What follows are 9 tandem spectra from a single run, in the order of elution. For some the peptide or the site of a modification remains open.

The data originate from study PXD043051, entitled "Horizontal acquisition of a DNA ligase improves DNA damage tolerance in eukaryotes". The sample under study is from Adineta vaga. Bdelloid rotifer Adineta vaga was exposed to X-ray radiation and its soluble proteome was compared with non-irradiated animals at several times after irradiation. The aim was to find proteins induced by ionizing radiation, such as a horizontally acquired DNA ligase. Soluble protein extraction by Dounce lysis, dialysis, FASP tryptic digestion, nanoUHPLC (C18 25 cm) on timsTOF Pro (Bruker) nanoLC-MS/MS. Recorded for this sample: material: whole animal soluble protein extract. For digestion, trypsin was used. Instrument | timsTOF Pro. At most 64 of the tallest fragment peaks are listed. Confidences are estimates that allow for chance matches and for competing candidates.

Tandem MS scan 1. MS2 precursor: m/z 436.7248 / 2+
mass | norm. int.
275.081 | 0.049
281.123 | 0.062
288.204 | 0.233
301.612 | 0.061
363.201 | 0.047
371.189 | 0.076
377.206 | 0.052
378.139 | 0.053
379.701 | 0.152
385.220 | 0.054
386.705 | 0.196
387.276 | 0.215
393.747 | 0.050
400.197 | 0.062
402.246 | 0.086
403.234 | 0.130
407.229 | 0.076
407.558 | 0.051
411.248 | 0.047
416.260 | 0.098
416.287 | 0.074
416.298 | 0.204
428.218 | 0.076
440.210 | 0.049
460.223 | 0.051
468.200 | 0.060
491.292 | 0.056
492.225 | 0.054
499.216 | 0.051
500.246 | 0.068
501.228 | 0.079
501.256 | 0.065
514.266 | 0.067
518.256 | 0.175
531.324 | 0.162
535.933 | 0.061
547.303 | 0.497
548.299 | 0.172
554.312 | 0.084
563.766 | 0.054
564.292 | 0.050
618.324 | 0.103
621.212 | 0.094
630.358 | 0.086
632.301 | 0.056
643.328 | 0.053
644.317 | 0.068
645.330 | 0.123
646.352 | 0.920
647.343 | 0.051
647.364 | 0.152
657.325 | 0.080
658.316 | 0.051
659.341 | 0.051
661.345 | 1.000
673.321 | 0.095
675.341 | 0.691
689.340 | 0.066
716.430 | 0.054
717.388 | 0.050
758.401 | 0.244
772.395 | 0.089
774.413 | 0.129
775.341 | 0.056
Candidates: {"GGPNC(+57.02)VLR": "good, 90%"}
Order taken from the database: L7-R8
Peak labels: 288.204 y2, 371.189 y6-NH3(2+), 379.701 y6(2+), 387.276 y3, 428.218 parent-NH3(2+), 547.303 y4, 644.317 y5-NH3, 661.345 y5, 758.401 y6

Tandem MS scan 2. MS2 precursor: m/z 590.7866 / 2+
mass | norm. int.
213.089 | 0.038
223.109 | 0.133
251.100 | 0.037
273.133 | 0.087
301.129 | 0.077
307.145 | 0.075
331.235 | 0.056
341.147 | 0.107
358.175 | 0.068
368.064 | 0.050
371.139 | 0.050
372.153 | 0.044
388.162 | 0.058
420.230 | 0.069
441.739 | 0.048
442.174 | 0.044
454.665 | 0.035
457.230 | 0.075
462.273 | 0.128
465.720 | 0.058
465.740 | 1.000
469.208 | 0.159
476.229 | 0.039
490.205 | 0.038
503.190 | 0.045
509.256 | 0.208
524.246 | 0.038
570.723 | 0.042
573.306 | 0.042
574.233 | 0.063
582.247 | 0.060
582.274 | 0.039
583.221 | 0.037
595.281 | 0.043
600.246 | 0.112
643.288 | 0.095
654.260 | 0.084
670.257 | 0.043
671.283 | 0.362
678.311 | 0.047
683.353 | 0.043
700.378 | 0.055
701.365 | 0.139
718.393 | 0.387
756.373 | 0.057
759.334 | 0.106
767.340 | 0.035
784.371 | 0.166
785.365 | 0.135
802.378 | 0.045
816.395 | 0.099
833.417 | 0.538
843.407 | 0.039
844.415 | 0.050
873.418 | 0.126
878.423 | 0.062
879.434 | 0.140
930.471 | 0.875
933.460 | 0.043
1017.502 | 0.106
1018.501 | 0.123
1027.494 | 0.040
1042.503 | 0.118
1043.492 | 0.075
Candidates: {"YSPDQQMALK": "good, 95%"}
Order taken from the database: A8-K10
Peak labels: 213.089 internal PD, 223.109 a2, 251.100 b2, 331.235 y3, 341.147 internal PDQ, 372.153 internal DQQ, 388.162 internal QQM, 457.230 y8-NH3(2+), 462.273 y4, 465.740 y8(2+), 503.190 internal DQQM, 509.256 y9(2+), 573.306 y5-NH3, 582.274 parent-NH3(2+), 600.246 internal PDQQM, 671.283 internal PDQQMA, 701.365 y6-NH3, 718.393 y6, 816.395 y7-NH3, 833.417 y7, 930.471 y8, 1017.502 y9, 1018.501 y9 M+1

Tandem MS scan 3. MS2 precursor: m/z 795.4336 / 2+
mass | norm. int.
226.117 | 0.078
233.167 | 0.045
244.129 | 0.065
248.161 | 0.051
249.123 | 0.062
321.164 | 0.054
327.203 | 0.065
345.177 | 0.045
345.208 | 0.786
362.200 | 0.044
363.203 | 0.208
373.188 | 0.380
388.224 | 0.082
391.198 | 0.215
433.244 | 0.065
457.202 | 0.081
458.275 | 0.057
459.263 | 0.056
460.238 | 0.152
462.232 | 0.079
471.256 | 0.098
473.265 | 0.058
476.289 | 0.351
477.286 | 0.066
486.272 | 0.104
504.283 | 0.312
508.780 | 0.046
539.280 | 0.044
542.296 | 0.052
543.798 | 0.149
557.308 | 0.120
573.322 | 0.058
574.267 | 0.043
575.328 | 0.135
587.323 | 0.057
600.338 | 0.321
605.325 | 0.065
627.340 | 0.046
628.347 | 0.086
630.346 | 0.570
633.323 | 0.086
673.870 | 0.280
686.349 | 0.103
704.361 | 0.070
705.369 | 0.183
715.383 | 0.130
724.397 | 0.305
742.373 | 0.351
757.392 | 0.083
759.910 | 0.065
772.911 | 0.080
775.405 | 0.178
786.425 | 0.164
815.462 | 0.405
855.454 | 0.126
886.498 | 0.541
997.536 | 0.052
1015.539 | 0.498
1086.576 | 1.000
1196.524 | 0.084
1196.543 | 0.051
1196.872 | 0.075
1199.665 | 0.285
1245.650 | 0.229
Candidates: unidentified

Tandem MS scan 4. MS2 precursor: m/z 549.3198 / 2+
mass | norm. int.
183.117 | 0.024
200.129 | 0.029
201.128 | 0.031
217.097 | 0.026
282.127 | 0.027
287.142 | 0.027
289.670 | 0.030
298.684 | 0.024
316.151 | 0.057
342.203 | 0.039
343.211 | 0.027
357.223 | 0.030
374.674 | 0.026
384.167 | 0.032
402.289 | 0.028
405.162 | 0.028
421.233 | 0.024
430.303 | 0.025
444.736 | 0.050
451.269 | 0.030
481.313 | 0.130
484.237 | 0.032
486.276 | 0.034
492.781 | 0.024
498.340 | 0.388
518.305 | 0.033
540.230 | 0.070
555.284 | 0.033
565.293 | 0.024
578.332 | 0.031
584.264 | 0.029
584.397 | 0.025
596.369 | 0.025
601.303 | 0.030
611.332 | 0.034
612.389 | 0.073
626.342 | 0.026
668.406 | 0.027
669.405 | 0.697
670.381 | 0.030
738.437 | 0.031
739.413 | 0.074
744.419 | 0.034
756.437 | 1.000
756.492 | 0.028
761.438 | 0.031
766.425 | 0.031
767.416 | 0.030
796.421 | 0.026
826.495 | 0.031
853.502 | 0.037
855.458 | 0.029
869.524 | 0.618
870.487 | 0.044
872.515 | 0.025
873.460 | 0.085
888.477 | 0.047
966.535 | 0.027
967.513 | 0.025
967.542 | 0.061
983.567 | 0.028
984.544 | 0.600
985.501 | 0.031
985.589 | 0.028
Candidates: {"IDLSGNPILR": "good, 95%"}
Order taken from the database: P7-R10
Peak labels: 316.151 internal DLS, 342.203 b3, 481.313 y4-NH3, 492.781 y9(2+), 498.340 y4, 612.389 y5, 669.405 y6, 738.437 y7-H2O, 739.413 y7-NH3, 756.437 y7, 869.524 y8, 966.535 y9-H2O, 967.513 y9-NH3, 984.544 y9

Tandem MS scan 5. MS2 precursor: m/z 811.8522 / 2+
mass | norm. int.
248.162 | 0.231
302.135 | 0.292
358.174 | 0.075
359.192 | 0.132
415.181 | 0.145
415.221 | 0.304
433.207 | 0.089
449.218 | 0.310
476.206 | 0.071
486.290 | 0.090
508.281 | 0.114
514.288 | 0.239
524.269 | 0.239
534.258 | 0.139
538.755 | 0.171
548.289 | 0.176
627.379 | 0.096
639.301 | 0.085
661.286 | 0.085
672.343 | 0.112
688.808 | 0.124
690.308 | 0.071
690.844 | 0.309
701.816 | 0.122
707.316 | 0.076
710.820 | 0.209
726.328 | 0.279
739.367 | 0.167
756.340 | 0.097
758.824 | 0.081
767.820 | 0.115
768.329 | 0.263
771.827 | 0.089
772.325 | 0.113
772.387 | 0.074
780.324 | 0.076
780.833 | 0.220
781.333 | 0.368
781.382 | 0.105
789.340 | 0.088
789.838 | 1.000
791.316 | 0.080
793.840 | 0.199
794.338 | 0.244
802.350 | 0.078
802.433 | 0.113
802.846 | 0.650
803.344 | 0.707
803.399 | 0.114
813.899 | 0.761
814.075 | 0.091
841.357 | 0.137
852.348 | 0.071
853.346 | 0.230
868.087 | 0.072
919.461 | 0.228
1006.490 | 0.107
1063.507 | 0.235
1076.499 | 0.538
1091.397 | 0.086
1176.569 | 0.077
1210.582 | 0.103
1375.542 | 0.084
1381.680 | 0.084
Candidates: unknown

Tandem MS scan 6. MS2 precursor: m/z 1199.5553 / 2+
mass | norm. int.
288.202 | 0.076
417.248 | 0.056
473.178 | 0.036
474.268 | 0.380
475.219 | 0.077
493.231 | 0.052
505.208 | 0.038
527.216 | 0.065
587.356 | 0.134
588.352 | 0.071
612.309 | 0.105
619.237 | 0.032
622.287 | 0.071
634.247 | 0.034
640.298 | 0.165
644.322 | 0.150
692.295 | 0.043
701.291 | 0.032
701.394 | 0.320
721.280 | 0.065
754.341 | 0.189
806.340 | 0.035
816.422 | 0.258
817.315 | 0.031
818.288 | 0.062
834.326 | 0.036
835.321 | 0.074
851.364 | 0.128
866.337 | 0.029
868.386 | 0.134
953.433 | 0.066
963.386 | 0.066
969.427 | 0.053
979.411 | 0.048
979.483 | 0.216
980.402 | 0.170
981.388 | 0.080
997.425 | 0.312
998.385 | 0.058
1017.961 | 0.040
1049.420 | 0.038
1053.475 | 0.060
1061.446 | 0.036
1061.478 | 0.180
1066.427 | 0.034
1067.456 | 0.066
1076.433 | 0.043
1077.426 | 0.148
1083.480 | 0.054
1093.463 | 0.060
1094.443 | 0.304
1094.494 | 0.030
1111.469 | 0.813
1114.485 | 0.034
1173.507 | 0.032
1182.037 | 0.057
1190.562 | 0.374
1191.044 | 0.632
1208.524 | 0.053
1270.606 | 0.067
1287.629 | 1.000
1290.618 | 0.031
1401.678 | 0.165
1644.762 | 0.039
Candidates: none found

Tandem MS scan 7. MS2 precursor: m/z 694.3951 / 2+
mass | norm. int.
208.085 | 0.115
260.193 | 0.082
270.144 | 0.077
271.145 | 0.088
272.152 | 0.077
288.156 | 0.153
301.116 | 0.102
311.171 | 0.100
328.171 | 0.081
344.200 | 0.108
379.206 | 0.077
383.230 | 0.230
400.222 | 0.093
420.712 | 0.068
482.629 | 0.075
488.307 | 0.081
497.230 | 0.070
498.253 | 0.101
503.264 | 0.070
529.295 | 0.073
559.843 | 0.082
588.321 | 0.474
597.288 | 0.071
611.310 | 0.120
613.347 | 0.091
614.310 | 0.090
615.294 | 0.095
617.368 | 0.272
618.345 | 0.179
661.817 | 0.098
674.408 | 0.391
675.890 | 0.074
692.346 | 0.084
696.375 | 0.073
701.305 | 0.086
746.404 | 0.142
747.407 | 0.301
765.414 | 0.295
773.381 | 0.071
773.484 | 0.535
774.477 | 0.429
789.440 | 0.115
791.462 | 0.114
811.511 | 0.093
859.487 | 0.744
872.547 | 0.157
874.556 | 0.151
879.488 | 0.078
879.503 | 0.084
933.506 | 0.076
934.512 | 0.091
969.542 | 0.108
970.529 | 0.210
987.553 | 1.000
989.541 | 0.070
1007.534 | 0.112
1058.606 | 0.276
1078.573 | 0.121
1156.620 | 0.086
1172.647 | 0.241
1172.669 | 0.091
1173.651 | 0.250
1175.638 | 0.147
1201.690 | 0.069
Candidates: {"SVTLQLESIIER": "firm, 98%"}
Order taken from the database: S1-V2, S8-R12
Peak labels: 270.144 b3-H2O, 288.156 b3, 383.230 b4-H2O, 400.222 y3-NH3, 529.295 b5, 617.368 y5, 746.404 y6, 859.487 y7, 969.542 y8-H2O, 970.529 y8-NH3, 987.553 y8, 1201.690 y10
Another precursor seems to contribute: TINADVVTEALLK (2+, m/z 693.90): 674.408 y6, 773.484 y7, 872.547 y8, 1058.606 y10

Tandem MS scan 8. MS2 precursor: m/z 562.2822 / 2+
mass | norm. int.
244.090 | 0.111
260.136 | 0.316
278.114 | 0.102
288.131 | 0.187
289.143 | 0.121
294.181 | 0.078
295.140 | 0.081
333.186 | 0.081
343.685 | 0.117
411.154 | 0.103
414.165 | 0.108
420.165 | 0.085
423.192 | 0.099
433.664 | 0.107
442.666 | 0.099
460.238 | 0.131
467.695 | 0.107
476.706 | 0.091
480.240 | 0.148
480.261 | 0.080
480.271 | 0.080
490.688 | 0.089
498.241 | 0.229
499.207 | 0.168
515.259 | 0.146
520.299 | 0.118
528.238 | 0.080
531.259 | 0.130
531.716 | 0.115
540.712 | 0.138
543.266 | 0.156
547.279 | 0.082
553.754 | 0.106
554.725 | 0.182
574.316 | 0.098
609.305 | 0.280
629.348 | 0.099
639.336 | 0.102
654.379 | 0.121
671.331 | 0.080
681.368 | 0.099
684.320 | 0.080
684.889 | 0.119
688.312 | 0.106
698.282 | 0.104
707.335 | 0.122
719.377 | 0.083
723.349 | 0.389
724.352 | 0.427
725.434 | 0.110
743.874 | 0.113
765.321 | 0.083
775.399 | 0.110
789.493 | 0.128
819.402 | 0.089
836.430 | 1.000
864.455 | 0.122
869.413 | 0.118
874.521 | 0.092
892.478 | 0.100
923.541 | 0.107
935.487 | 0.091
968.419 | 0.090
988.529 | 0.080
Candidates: {"TWLNEWFK": "good, 90%"}
Order taken from the database: T1-W2, F7-K8
Peak labels: 260.136 a2, 288.131 b2, 294.181 y2, 480.261 y3, 498.241 b4-NH3, 515.259 b4, 609.305 y4, 723.349 y5, 819.402 y6-NH3, 836.430 y6

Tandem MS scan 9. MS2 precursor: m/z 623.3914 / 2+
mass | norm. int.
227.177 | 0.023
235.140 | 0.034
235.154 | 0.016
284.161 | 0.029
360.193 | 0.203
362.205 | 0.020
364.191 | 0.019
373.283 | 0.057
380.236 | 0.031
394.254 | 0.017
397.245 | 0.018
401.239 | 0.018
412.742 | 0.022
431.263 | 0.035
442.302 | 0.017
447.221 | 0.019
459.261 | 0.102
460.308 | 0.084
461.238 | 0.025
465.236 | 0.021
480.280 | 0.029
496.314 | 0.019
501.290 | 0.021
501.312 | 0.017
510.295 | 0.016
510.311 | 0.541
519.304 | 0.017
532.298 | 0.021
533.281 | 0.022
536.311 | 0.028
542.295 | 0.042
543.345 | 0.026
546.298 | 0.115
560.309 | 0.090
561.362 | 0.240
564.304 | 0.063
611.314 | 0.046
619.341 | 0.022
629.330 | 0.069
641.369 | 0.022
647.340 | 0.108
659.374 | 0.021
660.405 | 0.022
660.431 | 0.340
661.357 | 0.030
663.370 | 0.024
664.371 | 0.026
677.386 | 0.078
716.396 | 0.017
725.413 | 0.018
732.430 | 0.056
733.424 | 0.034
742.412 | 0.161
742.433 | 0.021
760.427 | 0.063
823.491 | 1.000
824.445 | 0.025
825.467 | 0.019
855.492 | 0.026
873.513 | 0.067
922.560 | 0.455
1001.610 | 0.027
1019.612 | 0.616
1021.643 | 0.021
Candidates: {"LLPVYVTSLIK": "good, 95%"}
Order taken from the database: L9-K11
Peak labels: 227.177 b2, 360.193 internal PVY, 362.205 internal VYV, 364.191 internal YVT, 373.283 y3, 401.239 internal VTSL, 442.302 y4-H2O, 459.261 internal PVYV, 460.308 y4, 501.312 y9-H2O(2+), 510.311 y9(2+), 543.345 y5-H2O, 560.309 internal PVYVT, 561.362 y5, 647.340 internal PVYVTS, 660.431 y6, 823.491 y7, 855.492 b8-H2O, 873.513 b8, 922.560 y8, 1001.610 y9-H2O, 1019.612 y9